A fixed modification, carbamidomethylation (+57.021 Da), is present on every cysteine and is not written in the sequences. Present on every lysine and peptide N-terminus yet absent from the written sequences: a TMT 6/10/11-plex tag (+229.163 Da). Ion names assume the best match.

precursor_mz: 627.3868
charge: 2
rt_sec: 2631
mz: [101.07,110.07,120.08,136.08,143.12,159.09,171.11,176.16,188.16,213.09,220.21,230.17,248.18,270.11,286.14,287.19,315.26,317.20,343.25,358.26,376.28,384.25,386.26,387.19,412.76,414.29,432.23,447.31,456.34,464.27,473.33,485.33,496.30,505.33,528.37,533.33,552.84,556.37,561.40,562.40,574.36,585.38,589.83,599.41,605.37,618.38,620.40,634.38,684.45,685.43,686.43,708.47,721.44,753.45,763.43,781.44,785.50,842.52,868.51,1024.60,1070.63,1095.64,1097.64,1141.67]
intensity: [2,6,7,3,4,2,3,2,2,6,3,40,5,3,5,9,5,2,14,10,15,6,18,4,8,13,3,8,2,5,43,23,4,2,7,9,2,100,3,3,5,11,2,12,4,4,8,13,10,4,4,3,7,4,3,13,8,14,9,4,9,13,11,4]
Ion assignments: 376.28 is y1 +K, 473.33 is y2 +P, 620.40 is y3 +F, 721.44 is y4 +T, 868.51 is y5 +F, 287.19 is b1 +G, 386.26 is b2 +V, 533.33 is b3 +F, 634.38 is b4 +T, 781.44 is b5 +F, 763.43 is b5-H2O, 358.26 is a2, 505.33 is a3, 753.45 is a5, 618.38 is precursor-H2O++, 120.08 is imm. F, 230.17 is whole tag
Plausible peptides:
1. GVFTFPK - 99%
Modified residues: only the fixed ones | Elemental formula: C56[13C]8H98N10[15N]2O13 | Error: +0.4 ppm | Matched intensity: 36% | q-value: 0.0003 | Species: Oceanidesulfovibrio marinus | Neutral mass: 1252.759 Da | Order taken from the database: none

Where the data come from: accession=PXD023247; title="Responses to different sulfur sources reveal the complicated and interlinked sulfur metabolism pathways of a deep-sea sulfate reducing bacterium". organism=Oceanidesulfovibrio marinus. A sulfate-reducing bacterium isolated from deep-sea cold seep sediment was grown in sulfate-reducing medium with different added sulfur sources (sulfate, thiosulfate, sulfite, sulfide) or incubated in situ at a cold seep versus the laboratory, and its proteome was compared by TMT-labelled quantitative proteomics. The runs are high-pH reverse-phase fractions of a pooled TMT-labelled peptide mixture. Sample conditions: run type: fraction series; strain: CS1; material: cells. Protein cleavage by trypsin. Spectra were acquired by HCD fragmentation; the instrument was Q Exactive Plus.